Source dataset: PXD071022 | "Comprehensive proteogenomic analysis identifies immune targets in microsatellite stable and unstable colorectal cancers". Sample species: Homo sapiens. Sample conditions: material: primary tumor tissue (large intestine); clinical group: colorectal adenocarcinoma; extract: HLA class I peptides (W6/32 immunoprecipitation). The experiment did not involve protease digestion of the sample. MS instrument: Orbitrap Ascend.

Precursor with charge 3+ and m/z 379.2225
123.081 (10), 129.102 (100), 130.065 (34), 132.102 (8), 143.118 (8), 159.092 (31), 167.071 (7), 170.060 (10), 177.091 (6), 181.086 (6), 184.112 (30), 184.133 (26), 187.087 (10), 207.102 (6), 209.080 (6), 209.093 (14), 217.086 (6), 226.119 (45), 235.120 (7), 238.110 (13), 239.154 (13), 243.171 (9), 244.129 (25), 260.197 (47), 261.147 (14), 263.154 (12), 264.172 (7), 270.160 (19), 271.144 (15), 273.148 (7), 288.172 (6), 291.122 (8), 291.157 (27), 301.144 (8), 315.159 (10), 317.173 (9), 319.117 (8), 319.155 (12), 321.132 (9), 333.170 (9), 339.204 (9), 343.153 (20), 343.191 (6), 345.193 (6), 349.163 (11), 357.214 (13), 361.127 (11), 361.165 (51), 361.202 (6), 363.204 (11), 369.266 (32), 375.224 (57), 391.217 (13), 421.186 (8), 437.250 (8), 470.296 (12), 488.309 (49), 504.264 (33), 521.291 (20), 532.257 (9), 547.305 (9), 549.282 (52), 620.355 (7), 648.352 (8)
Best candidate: KYAWVLDKL (99%)
PTMs: none
Precursor mass error: +1.7 ppm
Share of listed intensity explained: 32%
Neutral mass: 1134.646 Da
Stretches of unproven order: K1-A3
Annotated peaks:
* 132.102 = y1
* 260.197 = y2
* 375.224 = y3
* 488.309 = y4
* 363.204 = b3
* 549.282 = b4
* 648.352 = b5
* 243.171 = y2-NH3
* 357.214 = y3-H2O
* 470.296 = y4-H2O
* 345.193 = b3-H2O
* 532.257 = b4-NH3
* 264.172 = a2
* 521.291 = a4
* 620.355 = a5
* 421.186 = int(YAW)
* 159.092 = immonium W